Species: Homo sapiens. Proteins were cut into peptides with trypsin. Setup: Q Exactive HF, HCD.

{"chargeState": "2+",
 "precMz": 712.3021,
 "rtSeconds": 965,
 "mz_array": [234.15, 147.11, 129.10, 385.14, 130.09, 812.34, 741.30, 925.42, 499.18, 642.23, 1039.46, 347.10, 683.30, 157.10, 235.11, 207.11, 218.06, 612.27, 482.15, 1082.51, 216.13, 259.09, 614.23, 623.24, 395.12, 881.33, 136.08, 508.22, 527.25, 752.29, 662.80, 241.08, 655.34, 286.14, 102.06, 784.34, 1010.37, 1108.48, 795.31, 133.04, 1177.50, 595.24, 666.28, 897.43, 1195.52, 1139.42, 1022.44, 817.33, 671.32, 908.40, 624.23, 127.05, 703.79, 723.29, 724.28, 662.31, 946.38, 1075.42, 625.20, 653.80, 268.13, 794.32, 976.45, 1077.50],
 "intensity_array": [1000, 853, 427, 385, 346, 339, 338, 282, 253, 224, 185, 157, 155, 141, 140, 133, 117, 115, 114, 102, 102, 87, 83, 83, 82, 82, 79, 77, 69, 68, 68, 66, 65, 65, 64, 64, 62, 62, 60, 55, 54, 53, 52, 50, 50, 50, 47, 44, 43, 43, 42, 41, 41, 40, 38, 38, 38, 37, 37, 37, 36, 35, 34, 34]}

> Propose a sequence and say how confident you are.
C(cam)GETGHVAINC(triox)SK [fairly confident]

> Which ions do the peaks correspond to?
y2 at 234.15 | y1 at 147.11 | y1-H2O at 129.10 | y3 at 385.14 | y1-NH3 at 130.09 | b8 at 812.34 | b7 at 741.30 | b9 at 925.42 | y4 at 499.18 | b6 at 642.23 | b10 at 1039.46 | b3 at 347.10 | y6 at 683.30 | b2 at 218.06 | y5 at 612.27 | y4-NH3 at 482.15 | y2-H2O at 216.13 | a6 at 614.23 | immonium E at 102.06 | a8 at 784.34 | a1 at 133.04 | y5-NH3 at 595.24 | y6-NH3 at 666.28 | a9 at 897.43 | b10-NH3 at 1022.44 | b6-H2O at 624.23 | precursor-NH3^2 at 703.79 | b7-H2O at 723.29 | b8-H2O at 794.32 | y9 at 976.45 | y10 at 1077.50

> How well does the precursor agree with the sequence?
Calc. m/z 712.3007, error +2.0 ppm.